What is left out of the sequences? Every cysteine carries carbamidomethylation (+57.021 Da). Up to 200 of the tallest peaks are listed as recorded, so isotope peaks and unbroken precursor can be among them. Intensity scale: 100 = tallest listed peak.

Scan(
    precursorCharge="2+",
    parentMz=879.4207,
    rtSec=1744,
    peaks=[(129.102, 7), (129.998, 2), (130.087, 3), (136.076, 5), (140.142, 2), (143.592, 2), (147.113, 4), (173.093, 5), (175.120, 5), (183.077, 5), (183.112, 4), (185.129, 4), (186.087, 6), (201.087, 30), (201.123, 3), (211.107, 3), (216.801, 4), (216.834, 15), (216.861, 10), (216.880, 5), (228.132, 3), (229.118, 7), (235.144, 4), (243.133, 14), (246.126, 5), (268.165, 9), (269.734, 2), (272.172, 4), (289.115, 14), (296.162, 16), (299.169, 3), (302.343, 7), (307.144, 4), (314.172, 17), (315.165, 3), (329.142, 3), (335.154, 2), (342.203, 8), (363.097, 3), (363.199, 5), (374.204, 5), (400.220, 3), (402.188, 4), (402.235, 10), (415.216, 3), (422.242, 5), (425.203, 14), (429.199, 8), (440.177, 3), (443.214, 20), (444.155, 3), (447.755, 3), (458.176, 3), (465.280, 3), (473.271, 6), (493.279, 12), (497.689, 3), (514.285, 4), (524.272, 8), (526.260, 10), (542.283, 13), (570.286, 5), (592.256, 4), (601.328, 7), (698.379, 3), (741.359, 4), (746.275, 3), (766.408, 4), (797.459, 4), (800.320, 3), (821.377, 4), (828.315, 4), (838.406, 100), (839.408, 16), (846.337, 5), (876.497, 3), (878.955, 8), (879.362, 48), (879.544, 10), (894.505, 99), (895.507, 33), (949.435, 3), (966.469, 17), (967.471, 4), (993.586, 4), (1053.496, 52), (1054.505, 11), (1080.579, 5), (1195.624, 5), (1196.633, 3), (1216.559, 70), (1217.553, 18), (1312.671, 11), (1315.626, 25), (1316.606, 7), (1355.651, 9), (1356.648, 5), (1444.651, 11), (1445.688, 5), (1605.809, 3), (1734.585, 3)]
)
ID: EAIEVYSQPSQYSTR (firm)
Monoisotopic mass: 1756.8268 Da; Precursor error: +0.0 ppm; Share of listed intensity explained: 50%; Bond coverage: 11 of 14; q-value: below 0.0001; Observed mass: 1756.827 Da; Order not shown by the fragments: E1-A2, S10-Q11, S13-T14
Matched peaks:
  136.076 imm(Y)
  173.093 a2
  175.120 y1
  183.077 b2-H2O
  185.129 int. AI
  201.087 b2
  201.123 int. EV-CO
  211.107 int. EV-H2O
  229.118 int. EV
  243.133 int. IE
  296.162 b3-H2O
  314.172 b3
  342.203 int. IEV
  363.199 y3
  415.216 a4
  425.203 b4-H2O
  443.214 b4
  514.285 a5
  524.272 b5-H2O
  526.260 y4
  542.283 b5
  741.359 y6
  821.377 y7-NH3
  838.406 y7
  839.408 y7 M+1
  949.435 y8-NH3
  966.469 y8
  967.471 y8 M+1
  1053.496 y9
  1054.505 y9 M+1
  1216.559 y10
  1217.553 y10 M+1
  1315.626 y11

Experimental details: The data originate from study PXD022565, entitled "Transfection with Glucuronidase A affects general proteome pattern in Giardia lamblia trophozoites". Sample origin: Giardia duodenalis assemblage B. Sample conditions: strain: WBC6; material: trophozoites; genotype: wild type (untransfected); medium: modified TYI-S-33. Proteins were digested with trypsin. MS2 spectra: HCD, acquired on Q Exactive HF.